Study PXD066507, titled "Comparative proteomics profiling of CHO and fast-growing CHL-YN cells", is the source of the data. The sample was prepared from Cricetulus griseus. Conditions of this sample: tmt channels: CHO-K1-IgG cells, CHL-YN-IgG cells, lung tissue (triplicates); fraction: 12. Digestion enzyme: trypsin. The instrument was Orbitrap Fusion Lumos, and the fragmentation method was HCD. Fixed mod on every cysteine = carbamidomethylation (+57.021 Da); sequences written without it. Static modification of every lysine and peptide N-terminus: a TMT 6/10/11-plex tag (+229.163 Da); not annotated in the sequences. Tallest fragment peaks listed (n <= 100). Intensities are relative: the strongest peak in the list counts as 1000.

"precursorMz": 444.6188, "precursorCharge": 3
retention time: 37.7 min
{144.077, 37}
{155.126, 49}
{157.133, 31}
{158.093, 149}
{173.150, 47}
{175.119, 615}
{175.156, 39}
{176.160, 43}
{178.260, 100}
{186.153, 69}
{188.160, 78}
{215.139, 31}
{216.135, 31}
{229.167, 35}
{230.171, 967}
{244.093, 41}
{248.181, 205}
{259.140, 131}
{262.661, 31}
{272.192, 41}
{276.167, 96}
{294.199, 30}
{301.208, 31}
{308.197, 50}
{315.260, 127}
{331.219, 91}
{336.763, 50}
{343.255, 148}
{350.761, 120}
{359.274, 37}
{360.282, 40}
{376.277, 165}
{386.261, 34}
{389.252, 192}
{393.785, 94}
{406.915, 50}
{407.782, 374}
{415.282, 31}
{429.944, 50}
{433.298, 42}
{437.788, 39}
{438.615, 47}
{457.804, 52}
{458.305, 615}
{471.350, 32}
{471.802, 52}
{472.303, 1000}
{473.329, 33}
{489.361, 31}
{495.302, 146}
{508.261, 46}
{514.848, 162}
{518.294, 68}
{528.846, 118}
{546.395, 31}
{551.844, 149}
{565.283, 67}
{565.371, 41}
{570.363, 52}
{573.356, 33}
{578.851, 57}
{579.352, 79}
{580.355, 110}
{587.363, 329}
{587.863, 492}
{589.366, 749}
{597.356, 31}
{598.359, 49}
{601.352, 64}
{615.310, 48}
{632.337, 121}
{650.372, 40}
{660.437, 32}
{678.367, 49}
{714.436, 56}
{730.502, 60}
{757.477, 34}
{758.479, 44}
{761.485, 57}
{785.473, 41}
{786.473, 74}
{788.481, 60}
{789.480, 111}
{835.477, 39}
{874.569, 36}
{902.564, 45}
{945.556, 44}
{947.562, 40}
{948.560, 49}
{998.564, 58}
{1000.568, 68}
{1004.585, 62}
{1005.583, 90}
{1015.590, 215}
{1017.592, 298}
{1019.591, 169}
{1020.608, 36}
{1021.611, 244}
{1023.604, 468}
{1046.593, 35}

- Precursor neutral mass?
  The neutral mass is 1330.835 Da, from (m/z − 1.00728) × 3.

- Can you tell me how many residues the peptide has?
  The peptide is 7 residues long.

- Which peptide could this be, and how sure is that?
  * LKNEITR - 99%

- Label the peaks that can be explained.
  b4^2	472.30
intact tag	230.17
y1	175.12
b3^2	407.78
y3	389.25
y1-NH3	158.09
b1	343.26
y6^2	495.30
y2-NH3	259.14
a1	315.26
y5	632.34
b2^2	350.76
b5^2	528.85
y2	276.17
y4	518.29
int. KNE	601.35
int. KNEI	714.44
b6-H2O^2	570.36
y5-NH3	615.31
p-H2O^3	438.62

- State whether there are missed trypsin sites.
  It contains 1, located after K2.

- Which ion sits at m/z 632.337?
  That peak, m/z 632.337, is y5: the last 5 residues (NEITR), charge 1+.

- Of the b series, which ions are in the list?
  b1, b2, b3, b4 and b5.

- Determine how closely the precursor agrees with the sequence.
  theoretical_mz=444.6186; error=+0.6 ppm.